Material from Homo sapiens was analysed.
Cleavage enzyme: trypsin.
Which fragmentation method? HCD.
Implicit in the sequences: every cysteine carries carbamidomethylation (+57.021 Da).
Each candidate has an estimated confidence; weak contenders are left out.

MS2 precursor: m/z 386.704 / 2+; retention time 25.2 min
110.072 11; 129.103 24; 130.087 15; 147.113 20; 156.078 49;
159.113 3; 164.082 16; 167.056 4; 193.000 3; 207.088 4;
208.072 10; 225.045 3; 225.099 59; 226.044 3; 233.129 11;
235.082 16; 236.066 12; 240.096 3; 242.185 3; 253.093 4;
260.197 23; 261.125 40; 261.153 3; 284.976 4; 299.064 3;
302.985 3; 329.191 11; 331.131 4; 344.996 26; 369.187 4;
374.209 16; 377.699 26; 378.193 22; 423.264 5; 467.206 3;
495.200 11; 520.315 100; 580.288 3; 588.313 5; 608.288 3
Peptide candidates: {"N(deam)HPYIK": 0.99}
Modifications: deamidation on N1
Calculated monoisotopic mass: 771.3915 Da
Source protein: Bifunctional 3'-phosphoadenosine 5'-phosphosulfate synthase 1 (PAPSS1, O43252)
Stretches of unproven order: none
Peak assignments: 147.113 -> y1 | 260.197 -> y2 | 423.264 -> y3 | 520.315 -> y4 | 329.191 -> y5++ | 253.093 -> b2 | 129.103 -> y1-H2O | 130.087 -> y1-NH3 | 242.185 -> y2-H2O | 235.082 -> b2-H2O | 236.066 -> b2-NH3 | 495.200 -> b4-H2O | 608.288 -> b5-H2O | 225.099 -> a2 | 377.699 -> parent-H2O++ | 378.193 -> parent-NH3++ | 233.129 -> internal-PY-CO | 261.125 -> internal-PY | 374.209 -> internal-PYI | 110.072 -> imm H